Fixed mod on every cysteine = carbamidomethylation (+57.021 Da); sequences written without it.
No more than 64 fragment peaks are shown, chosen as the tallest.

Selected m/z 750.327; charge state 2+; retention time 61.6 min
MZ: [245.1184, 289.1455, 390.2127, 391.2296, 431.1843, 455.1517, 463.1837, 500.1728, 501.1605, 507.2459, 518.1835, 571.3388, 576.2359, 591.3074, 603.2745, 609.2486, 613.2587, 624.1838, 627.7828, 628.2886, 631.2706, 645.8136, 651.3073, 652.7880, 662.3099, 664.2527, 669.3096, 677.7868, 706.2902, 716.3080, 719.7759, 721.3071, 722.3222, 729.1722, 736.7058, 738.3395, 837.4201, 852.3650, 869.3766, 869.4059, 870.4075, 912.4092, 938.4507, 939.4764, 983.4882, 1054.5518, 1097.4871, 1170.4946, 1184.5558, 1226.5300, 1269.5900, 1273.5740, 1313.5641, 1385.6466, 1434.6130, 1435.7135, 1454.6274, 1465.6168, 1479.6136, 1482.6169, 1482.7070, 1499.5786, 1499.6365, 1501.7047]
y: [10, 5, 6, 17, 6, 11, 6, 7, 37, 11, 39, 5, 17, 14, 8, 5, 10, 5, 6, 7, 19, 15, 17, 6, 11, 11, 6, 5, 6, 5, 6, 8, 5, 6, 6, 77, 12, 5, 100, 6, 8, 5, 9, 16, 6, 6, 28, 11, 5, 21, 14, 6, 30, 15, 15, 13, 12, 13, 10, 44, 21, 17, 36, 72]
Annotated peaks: y7 869.3766 | y6 738.3395 | b4 518.1835 | prec 1499.6365 | y11 1313.5641 | y9 1097.4871 | y10 1226.5300 | b5 631.2706 | y5 651.3073 | b5-18 613.2587 | y6-17 721.3071 | a5 603.2745 | b4-18 500.1728
Putative peptide: WSEDIMSFNQDK, probability 99%
Elemental formula: C65H94N16O23S
Explained intensity: 40%
Backbone bonds with an ion: 7 of 11
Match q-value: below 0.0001
Measured neutral mass: 1498.639 Da
Residues the ladder does not order: F8-K12

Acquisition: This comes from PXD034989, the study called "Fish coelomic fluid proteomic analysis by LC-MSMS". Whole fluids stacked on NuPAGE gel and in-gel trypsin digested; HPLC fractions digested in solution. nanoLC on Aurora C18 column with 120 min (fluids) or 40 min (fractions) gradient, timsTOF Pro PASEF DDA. The proteins were cleaved with trypsin. The instrument in this experiment was timsTOF Pro.